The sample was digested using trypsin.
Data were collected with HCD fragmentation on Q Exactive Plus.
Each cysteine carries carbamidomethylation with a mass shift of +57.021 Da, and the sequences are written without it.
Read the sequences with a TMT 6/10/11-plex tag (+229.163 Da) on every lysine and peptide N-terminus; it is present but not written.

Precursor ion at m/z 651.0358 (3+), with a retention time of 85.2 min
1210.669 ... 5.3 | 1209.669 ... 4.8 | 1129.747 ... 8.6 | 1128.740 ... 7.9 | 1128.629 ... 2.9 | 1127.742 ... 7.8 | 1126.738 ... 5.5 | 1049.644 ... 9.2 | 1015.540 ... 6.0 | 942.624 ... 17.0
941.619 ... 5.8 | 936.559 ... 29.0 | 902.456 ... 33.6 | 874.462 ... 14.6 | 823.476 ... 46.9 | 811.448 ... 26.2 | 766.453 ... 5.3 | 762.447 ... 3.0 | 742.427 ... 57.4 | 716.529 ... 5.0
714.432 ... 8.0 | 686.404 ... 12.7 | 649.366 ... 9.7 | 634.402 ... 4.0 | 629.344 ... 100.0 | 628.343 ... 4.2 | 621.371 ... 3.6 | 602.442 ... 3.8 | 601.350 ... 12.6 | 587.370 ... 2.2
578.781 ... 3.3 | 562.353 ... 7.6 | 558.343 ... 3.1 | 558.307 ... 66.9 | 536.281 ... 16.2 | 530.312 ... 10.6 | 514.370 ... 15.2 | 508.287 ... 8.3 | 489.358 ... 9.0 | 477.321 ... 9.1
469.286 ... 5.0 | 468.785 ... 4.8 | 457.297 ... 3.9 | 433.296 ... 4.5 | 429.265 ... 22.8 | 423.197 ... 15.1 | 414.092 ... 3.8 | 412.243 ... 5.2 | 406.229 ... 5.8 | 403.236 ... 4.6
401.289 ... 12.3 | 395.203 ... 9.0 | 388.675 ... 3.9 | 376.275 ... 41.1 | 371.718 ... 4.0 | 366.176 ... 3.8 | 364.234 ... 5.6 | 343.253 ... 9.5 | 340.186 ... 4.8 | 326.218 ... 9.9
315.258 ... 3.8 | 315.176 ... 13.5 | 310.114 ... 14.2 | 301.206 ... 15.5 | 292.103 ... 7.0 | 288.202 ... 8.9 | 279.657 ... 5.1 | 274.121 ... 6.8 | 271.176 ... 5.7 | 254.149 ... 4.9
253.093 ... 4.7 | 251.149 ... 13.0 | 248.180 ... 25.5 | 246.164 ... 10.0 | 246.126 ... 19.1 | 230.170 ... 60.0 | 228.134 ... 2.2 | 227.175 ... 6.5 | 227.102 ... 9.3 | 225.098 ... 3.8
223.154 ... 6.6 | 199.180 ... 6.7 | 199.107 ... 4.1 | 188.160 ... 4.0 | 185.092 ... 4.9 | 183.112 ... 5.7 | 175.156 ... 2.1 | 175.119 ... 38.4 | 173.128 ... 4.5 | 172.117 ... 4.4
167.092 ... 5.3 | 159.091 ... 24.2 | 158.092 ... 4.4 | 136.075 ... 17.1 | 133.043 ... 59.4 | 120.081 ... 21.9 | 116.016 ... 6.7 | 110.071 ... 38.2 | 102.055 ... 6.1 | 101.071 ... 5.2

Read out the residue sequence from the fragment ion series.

The precursor, m/z 651.0358 with charge state 3+, has neutral mass 1950.086 Da.

y series, C-terminal end first, starting from the mass of water plus a proton (19.018):
y1 175.119: +156.101 = R
y2 288.202: +113.083 = L/I
y3 401.289: +113.087 = L/I
y4 514.370: +113.081 = L/I
y6 766.453: +252.083 = a gap (could be D + H, in either order)
y7 823.476: +57.023 = G
y8 936.559: +113.083 = L/I
y9 1049.644: +113.085 = L/I
y10 1209.669: +160.025 = C(+57.02)
The whole peptide (MH+) lies 741.42 above the last y ion, matching a stretch that the mass alone does not identify

b fragments, read from the N-terminus, starting with one proton (1.007):
b1 301.206: +300.199 = A with the terminal +229.16
b2 429.265: +128.059 = Q
b3 558.307: +129.042 = E
b4 629.344: +71.037 = A
b5 742.427: +113.083 = L/I
b6 902.456: +160.029 = C(+57.02)
b7 1015.540: +113.084 = L/I
b8 1128.629: +113.089 = L/I

What the steps support is AQEALCLLG(252.083 Da)LLLR; they leave the rest open. Any L could be I.

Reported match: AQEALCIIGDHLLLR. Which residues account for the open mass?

The gap of 252.083 is DH, calculated 252.086.
The whole peptide comes to 1950.092 Da, against 1950.086 measured.

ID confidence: 99%
Ion assignments: {"629.34": "b4", "558.31": "b3", "230.17": "tag ion", "133.04": "imm. C(cam)", "742.43": "b5", "823.48": "y7", "175.12": "y1", "110.07": "imm. H", "902.46": "b6", "936.56": "y8", "429.27": "b2", "246.13": "internal-LC-CO", "301.21": "b1", "514.37": "y4", "423.20": "internal-IGDH", "874.46": "a6", "310.11": "internal-GDH", "251.15": "internal-HL", "601.35": "a4", "401.29": "y3", "530.31": "a3", "326.22": "y5(2+)", "1049.64": "y9", "477.32": "internal-HLLL", "288.20": "y2", "508.29": "y13(3+)", "714.43": "a5", "274.12": "internal-LC", "199.18": "internal-II-CO", "223.15": "internal-HL-CO", "227.18": "internal-II", "102.06": "imm. E", "1015.54": "b7", "271.18": "y2-NH3", "364.23": "internal-HLL", "1210.67": "y10 13C", "766.45": "y6", "412.24": "y7(2+)", "101.07": "imm. Q", "469.29": "y8(2+) 13C", "468.79": "y8(2+)", "1209.67": "y10", "253.09": "internal-DH", "403.24": "y7-H2O(2+)", "158.09": "y1-NH3", "634.40": "y5-NH3", "366.18": "internal-DHL", "225.10": "internal-DH-CO", "1128.63": "b8"}